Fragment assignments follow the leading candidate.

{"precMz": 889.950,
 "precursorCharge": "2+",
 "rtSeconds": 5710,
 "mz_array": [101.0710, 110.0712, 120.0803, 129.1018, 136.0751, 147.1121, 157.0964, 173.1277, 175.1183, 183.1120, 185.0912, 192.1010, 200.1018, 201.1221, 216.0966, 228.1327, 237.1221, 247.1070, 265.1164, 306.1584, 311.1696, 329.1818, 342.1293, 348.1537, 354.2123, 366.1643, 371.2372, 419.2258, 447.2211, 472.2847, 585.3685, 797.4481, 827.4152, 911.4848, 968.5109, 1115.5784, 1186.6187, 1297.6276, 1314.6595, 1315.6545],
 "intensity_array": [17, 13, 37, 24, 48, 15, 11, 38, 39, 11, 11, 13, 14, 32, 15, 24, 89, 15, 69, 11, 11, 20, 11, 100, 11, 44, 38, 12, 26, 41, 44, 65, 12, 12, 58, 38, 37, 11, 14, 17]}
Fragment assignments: 101.0710 (Imm-Q); 120.0803 (Imm-F); 136.0751 (Imm-Y); 173.1277 (int TV-CO); 175.1183 (y1); 183.1120 (int TV-H2O); 200.1018 (int QA); 201.1221 (int TV); 228.1327 (int VQ); 237.1221 (a2); 247.1070 (b2-H2O); 265.1164 (b2); 311.1696 (int TVQ-H2O); 329.1818 (int TVQ); 348.1537 (b3-H2O); 354.2123 (y3-NH3); 366.1643 (b3); 371.2372 (y3); 447.2211 (b4-H2O); 472.2847 (y4); 585.3685 (y5); 797.4481 (y7); 911.4848 (y8); 968.5109 (y9); 1115.5784 (y10); 1186.6187 (y11)
ID: TYTVQAFGNPDITPVR
ID confidence: 99%
Next best: none
Modified residues: none | Molecular formula: C80H123N21O25 | Theoretical neutral mass: 1777.8999 Da | Bonds covered: 11 of 15 | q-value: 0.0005 | Neutral mass: 1777.885 Da | Order taken from the database: T1-Y2, V4-Q5, P10-D11, P14-V15

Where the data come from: enzyme=trypsin. The fragmentation method was HCD, and the measurements were made on Q Exactive.